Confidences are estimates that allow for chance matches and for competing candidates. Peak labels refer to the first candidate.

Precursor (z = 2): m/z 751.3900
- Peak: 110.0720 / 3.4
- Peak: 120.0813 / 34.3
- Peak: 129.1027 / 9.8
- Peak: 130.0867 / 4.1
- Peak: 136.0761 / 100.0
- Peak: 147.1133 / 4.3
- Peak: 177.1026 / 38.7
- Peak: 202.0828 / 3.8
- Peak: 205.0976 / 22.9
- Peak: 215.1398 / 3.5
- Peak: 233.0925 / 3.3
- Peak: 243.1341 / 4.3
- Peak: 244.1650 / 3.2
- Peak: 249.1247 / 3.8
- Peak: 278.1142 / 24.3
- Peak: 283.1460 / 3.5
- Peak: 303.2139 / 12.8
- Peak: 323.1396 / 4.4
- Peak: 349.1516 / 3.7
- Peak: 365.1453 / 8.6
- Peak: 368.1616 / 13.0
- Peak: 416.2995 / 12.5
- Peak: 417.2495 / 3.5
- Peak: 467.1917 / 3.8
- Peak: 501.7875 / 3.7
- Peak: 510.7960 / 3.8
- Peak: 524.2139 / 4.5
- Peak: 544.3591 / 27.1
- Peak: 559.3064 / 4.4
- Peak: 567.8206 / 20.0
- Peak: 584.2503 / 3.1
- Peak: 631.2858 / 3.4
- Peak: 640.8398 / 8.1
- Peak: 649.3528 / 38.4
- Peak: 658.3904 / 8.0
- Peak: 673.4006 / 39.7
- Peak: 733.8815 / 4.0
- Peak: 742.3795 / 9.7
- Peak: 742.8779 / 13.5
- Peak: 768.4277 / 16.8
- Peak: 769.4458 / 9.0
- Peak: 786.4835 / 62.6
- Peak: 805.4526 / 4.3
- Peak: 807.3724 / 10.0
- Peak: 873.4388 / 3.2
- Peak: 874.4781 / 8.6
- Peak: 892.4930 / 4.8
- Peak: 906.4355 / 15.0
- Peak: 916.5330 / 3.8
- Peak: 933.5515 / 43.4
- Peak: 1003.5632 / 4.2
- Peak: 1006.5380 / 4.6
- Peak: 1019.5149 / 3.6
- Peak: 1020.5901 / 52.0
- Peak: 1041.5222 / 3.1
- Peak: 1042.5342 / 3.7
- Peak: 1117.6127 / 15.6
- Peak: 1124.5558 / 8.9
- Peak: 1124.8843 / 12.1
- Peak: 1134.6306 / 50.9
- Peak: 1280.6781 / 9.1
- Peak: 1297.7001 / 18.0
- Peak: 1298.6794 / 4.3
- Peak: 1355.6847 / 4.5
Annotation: 136.0761 imm Y | 786.4835 y6 | 1020.5901 y8 | 1134.6306 y9 | 933.5515 y7 | 673.4006 y5 | 177.1026 a2 | 649.3528 y10^2+ | 120.0813 imm F | 544.3591 y4 | 278.1142 int. YN | 205.0976 b2 | 567.8206 y9^2+ | 1297.7001 y10 | 1117.6127 y9-NH3 | 742.8779 parent-NH3^2+ | 368.1616 b3 | 303.2139 y2 | 416.2995 y3 | 129.1027 y1-H2O | 742.3795 parent-H2O^2+ | 1280.6781 y10-NH3 | 769.4458 y6-NH3 | 365.1453 int. YNS | 640.8398 y10-NH3^2+ | 1355.6847 b11 | 559.3064 y9-NH3^2+ | 147.1133 y1 | 243.1341 int. LE | 1003.5632 y8-NH3 | 130.0867 y1-NH3 | 202.0828 int. NS | 916.5330 y7-NH3 | 510.7960 y8^2+ | 501.7875 y8-H2O^2+ | 349.1516 int. NSF | 215.1398 int. LE-CO
Candidate sequences:
#1 GFYNSFLEQLRK (confidence 90%)
Error: -4.7 ppm
Cleavages seen: 10 of 11
Neutral mass: 1500.765 Da

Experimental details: Taxon: Homo sapiens. Fragmented using HCD.